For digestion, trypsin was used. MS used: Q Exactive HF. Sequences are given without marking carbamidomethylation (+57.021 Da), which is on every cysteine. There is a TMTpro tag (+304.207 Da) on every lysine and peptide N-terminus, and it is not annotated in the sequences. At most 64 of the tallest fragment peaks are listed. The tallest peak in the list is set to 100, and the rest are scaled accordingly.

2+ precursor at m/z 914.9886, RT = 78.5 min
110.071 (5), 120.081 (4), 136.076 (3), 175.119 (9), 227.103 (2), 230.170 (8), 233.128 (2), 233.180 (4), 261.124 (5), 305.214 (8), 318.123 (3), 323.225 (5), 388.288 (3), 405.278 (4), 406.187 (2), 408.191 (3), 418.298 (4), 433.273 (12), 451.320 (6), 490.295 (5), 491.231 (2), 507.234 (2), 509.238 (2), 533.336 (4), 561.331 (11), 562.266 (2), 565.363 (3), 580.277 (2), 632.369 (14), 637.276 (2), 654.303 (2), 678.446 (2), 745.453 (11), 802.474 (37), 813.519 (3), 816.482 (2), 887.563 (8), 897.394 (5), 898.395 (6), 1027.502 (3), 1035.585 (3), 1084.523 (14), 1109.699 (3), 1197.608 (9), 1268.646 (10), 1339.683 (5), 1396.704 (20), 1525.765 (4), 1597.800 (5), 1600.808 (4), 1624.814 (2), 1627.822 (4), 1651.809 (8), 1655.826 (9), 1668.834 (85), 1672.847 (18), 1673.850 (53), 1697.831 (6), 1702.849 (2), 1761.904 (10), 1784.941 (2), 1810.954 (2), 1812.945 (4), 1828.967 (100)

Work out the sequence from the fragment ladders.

For precursor m/z 914.9886 and charge 2+: neutral mass 1827.963 Da.

The y series goes from the C-terminus, and its starting value is water plus a proton (19.018):
y1 175.119: +156.101 = R
y3 406.187: +231.068 = possibly A + C(+57.02) (order not shown)
y4 507.234: +101.047 = T
y5 654.303: +147.069 = F
y? 1027.502: +373.199 = an unassigned stretch
y? 1084.523: +57.021 = G
y? 1197.608: +113.085 = L/I
y? 1268.646: +71.038 = A
y? 1339.683: +71.037 = A
y? 1396.704: +57.021 = G
From the last y ion to the intact peptide (MH+): 432.27 = Q with the terminal +304.21

b series, N-terminal end first, starting from the mass of a proton (1.007):
b1 433.273: +432.266 = Q with the terminal +304.21
b2 490.295: +57.022 = G
b3 561.331: +71.036 = A
b4 632.369: +71.038 = A
b5 745.453: +113.084 = L/I
b6 802.474: +57.021 = G

What the steps support is QGAALG(373.199 Da)FT(231.068 Da)R; they leave the rest open. L stands for leucine or isoleucine, which have the same mass.

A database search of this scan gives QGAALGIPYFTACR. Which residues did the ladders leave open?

- IPY: calculated 373.200, observed 373.199
- AC(+57.02): calculated 231.068, observed 231.068
Whole peptide: calculated 1827.963 Da, measured 1827.963.

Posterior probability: 0.99
Ions assigned: [(120.081, "Imm-F"), (136.076, "Imm-Y"), (175.119, "y1"), (305.214, "tag ion"), (318.123, "y2-17"), (405.278, "a1"), (406.187, "y3"), (408.191, "int(PYF)"), (433.273, "b1"), (490.295, "b2"), (507.234, "y4"), (509.238, "int(PYFT)"), (533.336, "a3"), (561.331, "b3"), (580.277, "int(PYFTA)"), (632.369, "b4"), (637.276, "y5-17"), (654.303, "y5"), (745.453, "b5"), (802.474, "b6"), (897.394, "y7-17"), (1027.502, "y8"), (1084.523, "y9"), (1197.608, "y10"), (1268.646, "y11"), (1339.683, "y12"), (1396.704, "y13"), (1828.967, "precursor")]